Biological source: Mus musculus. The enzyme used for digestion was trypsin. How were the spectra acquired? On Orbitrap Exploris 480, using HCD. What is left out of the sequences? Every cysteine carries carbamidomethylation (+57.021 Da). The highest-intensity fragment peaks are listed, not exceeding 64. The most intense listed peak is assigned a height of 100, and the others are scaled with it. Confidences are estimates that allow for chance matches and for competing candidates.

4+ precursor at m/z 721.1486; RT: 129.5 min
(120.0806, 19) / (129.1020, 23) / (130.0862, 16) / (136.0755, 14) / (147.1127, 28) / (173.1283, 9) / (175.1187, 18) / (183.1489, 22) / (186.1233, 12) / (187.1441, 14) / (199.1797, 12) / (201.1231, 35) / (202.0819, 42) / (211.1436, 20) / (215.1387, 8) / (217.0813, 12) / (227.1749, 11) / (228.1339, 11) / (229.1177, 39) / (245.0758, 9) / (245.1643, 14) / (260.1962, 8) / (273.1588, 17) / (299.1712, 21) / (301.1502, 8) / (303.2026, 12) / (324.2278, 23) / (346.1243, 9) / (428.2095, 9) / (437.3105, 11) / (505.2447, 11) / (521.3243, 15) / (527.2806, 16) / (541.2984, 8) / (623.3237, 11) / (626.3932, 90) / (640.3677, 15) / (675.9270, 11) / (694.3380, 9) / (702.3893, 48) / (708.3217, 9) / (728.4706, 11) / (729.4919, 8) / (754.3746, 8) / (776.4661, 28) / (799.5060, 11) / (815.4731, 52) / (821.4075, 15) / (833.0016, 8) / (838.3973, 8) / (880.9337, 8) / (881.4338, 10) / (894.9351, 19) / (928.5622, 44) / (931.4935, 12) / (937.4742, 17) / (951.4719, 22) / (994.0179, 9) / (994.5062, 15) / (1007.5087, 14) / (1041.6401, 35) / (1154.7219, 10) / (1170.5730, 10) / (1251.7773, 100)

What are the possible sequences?
VELNALMTDETISNVPILILGNKIDR (confidence 99%)

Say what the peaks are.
{"175.1187": "y1", "702.3893": "y6", "815.4731": "y7", "928.5622": "y8", "1041.6401": "y9", "521.3243": "y9^2+", "1154.7219": "y10", "1251.7773": "y11", "626.3932": "y11^2+", "675.9270": "y12^2+", "776.4661": "y14^2+", "833.0016": "y15^2+", "229.1177": "b2", "527.2806": "b5", "640.3677": "b6", "754.3746": "b7-NH3", "201.1231": "a2", "183.1489": "internal-PI-CO", "187.1441": "internal-TI-CO", "199.1797": "internal-IL-CO", "202.0819": "internal-SN", "211.1436": "internal-PI", "215.1387": "internal-TI", "217.0813": "internal-TD", "227.1749": "internal-IL", "228.1339": "internal-LN", "245.0758": "internal-DE", "299.1712": "internal-LNA", "301.1502": "internal-SNV", "324.2278": "internal-PIL", "346.1243": "internal-TDE", "437.3105": "internal-PILI"}

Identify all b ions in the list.
b2, b5 and b6.

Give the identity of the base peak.
That peak, m/z 1251.7773, is y11: the last 11 residues (PILILGNKIDR), charge 1+.

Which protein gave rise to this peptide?
Small COPII coat GTPase SAR1A (Sar1a, P36536), residues 113 to 138.

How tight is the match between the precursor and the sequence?
Calculated m/z: 721.1480; error: +0.8 ppm.